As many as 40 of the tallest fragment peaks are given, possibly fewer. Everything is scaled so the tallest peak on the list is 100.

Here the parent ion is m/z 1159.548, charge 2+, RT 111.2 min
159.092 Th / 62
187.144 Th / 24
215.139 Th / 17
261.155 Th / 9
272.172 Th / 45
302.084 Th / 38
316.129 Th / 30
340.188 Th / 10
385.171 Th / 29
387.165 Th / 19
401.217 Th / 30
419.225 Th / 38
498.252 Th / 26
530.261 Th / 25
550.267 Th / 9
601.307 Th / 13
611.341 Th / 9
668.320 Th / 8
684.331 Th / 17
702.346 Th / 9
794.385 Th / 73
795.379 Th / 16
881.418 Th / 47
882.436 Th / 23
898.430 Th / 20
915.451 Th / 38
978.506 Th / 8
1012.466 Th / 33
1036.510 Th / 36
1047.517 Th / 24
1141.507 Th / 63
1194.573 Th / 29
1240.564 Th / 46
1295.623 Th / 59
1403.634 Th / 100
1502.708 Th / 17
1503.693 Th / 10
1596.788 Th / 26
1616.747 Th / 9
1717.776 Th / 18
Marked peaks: imm W at 159.092, a2 at 187.144, b2 at 215.139, y2 at 261.155, internal-WE at 316.129, internal-WEA at 387.165, b3 at 401.217, y4 at 419.225, b4 at 530.261, y5 at 550.267, b5 at 601.307, b6-H2O at 684.331, b6 at 702.346, y7 at 794.385, y8 at 881.418, b8-NH3 at 898.430, b8 at 915.451, y9 at 1012.466, y10 at 1141.507, y11 at 1240.564, y12 at 1403.634, y13 at 1502.708, y14 at 1616.747, y15 at 1717.776
Candidate peptides:
#1 TLWEATNVYVEMSPFMSANK: 99%
Modified residues: none
Intensity explained: 66%
Cleavages seen: 15 of 19
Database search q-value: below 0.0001
Order not fixed by the main ion series: T1-L2, P14-F15, S17-A18, N19-K20

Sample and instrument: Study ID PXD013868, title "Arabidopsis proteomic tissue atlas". Sample origin: Arabidopsis thaliana. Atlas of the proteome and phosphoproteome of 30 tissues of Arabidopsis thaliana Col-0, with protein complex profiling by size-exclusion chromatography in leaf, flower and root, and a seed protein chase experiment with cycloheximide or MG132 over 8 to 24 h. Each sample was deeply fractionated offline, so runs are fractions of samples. Recorded for this sample: strain: Columbia-0; genotype: wild type. Proteolytic enzyme: trypsin. Instrument: Q Exactive HF (fragmentation by HCD).